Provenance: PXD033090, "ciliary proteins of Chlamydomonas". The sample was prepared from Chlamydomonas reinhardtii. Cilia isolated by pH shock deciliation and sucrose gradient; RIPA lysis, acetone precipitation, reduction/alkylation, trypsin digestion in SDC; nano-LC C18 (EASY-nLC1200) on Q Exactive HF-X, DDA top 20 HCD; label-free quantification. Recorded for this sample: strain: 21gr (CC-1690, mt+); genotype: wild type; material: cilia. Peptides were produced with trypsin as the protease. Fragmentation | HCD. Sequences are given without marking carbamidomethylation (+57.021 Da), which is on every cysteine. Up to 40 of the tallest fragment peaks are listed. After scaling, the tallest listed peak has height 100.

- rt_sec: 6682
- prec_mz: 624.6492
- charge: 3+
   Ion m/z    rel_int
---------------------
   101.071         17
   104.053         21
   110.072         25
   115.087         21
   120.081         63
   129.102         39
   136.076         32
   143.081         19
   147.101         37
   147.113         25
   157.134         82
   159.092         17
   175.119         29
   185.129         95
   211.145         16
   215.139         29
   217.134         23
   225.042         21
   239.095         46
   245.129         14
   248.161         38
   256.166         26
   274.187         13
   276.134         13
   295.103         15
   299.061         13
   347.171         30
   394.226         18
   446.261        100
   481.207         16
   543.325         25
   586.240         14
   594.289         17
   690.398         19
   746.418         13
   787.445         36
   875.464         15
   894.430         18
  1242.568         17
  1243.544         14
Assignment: IAAAGQDLTHWFDPTTK
Confidence: fairly confident
Chemical formula: C85H126N22O26
Monoisotopic mass: 1870.9214 Da
Error: +2.4 ppm
Matched intensity: 55%
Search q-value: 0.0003
Species: Chlamydomonas reinhardtii
Measured neutral mass: 1870.926 Da
Specificity: one end was not made by the enzyme
Stretches of unproven order: I1-A2, A4-H10, W11-D13, P14-T15
Matched peaks: 101.071 (Imm-Q), 110.072 (Imm-H), 115.087 (internal AA-28), 120.081 (Imm-F), 129.102 (y1-18), 143.081 (internal AA), 147.113 (y1), 157.134 (a2), 159.092 (Imm-W), 185.129 (b2), 215.139 (internal LT), 248.161 (y2), 256.166 (b3), 446.261 (y4), 586.240 (internal HWFD), 894.430 (y7)